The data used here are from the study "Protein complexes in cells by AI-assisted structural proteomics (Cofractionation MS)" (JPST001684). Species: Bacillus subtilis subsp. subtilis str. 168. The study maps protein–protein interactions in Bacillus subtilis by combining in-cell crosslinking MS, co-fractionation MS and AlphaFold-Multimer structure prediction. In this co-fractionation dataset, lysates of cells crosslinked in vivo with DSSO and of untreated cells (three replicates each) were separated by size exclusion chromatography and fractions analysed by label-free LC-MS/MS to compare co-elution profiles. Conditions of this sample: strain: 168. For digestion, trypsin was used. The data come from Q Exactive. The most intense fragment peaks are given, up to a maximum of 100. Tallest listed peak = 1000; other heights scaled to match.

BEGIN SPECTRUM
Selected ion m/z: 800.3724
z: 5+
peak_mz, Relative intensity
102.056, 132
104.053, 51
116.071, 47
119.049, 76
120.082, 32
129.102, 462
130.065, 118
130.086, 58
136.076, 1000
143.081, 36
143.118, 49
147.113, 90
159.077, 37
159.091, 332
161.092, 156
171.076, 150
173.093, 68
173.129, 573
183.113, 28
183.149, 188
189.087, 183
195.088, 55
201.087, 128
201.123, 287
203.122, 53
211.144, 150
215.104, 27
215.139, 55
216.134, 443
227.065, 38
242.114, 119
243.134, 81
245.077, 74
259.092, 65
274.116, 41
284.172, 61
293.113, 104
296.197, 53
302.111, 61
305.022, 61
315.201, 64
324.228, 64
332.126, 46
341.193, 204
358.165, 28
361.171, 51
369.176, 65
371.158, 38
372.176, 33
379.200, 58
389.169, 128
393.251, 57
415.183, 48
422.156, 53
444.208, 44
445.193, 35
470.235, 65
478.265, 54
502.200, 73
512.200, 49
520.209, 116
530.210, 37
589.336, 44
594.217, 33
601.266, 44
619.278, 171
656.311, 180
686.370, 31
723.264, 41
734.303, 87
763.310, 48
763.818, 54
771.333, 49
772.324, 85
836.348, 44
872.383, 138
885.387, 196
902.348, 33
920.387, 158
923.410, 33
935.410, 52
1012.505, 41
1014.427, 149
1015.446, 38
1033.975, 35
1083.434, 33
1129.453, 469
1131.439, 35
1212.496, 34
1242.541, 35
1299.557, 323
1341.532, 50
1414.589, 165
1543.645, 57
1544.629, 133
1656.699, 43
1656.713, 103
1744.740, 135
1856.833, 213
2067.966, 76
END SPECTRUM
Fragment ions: {"y1 +K": 147.11, "y2 +H": 284.17, "y3 +G": 341.19, "y4 +E": 470.24, "y5 +W": 656.31, "y6 +D": 771.33, "y7 +N": 885.39, "y8 +E": 1014.43, "y9 +D": 1129.45, "y10 +L": 1242.54, "y11 +G": 1299.56, "y12 +D": 1414.59, "y13 +E": 1543.65, "y13++": 772.32, "y14 +I": 1656.71, "y15++ +S": 872.38, "y16 +I": 1856.83, "y18++ +PI": 1033.98, "b2 +TS": 189.09, "b4 +AE": 389.17, "b5 +M": 520.21, "b6 +V": 619.28, "b7 +D": 734.30, "b8 +W": 920.39, "b9 +Y": 1083.43, "b10 +E": 1212.50, "b11 +E": 1341.53, "y1-H2O": 129.10, "y1-NH3": 130.09, "y13-H2O++": 763.31, "y13-NH3++": 763.82, "b2-H2O": 171.08, "b3-H2O": 242.11, "b4-H2O": 371.16, "b5-H2O": 502.20, "b6-H2O": 601.27, "a2": 161.09, "a4": 361.17, "int SA": 159.08, "int AE-CO": 173.09, "int IS-CO": 173.13, "int IS-H2O": 183.11, "int PI-CO": 183.15, "int GH": 195.09, "int AE": 201.09, "int IS": 201.12, "int PI": 211.14, "int VD": 215.10, "int EL-CO": 215.14, "int SK": 216.13, "int ED-H2O": 227.07, "int EL": 243.13, "int ED": 245.08, "int EE": 259.09, "int DW-CO": 274.12, "int YE": 293.11, "int DW": 302.11, "int VSK": 315.20, "int PII": 324.23, "int AEM": 332.13, "int EEL": 372.18, "int SKY": 379.20, "int IEDG": 415.18, "int YEE": 422.16, "int SIED": 445.19, "int VSKY": 478.27, "int DWYE": 594.22, "imm(E)": 102.06, "imm(M)": 104.05, "imm(Y)": 136.08, "imm(W)": 159.09}
Potential peptides: {"TSAEMVDWYEELVSKYPIISIEDGLDENDWEGHK": 0.99}
Modifications: none; Molecular formula: C178H261N41O62S; Calculated monoisotopic mass: 3996.8251 Da; Share of listed intensity explained: 86%; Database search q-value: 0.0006; Organism: Bacillus subtilis; Observed mass: 3996.826 Da; Stretches of unproven order: T1-S2, A3-E4, L12-Y16, P17-I18